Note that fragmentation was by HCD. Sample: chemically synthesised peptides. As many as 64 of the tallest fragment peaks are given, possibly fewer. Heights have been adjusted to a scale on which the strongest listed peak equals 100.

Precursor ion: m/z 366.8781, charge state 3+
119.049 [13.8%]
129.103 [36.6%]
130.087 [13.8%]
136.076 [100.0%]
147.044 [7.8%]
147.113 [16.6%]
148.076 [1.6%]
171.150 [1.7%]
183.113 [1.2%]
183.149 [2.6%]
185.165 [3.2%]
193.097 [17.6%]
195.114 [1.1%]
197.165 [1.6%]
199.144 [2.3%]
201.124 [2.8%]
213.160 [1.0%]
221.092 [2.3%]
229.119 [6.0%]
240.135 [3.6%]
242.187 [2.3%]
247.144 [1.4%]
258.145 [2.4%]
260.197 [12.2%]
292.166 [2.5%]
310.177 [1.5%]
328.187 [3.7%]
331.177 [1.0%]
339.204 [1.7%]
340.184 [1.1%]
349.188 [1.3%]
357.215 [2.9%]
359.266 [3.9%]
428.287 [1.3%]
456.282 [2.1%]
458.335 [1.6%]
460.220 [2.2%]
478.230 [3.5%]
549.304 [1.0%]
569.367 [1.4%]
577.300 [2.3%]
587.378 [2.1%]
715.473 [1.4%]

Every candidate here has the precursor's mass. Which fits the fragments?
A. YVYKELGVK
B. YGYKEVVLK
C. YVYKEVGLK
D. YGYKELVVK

YGYKEVVLK, candidate B. Matched ions (b and y): 1 for A, 7 for B, 2 for C and 5 for D.

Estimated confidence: near certain, 99%
Matched peaks:
- immonium Y, 136.076
- y1-H2O, 129.103
- a2, 193.097
- y1, 147.113
- y1-NH3, 130.087
- y2, 260.197
- internal EV, 229.119
- y3, 359.266
- internal EVV, 328.187
- internal KE-H2O, 240.135
- internal GYKE, 478.230
- internal VL-CO, 185.165
- internal KEV, 357.215
- internal EV-CO, 201.124
- internal YK, 292.166
- internal KE, 258.145
- y2-H2O, 242.187
- internal VV, 199.144
- b2, 221.092
- internal KEVV, 456.282
- y5, 587.378
- internal KEV-H2O, 339.204
- internal VV-CO, 171.150
- y4, 458.335
- internal EVV-H2O, 310.177
- y5-H2O, 569.367
- y6, 715.473
- internal GYK, 349.188
- internal VL, 213.160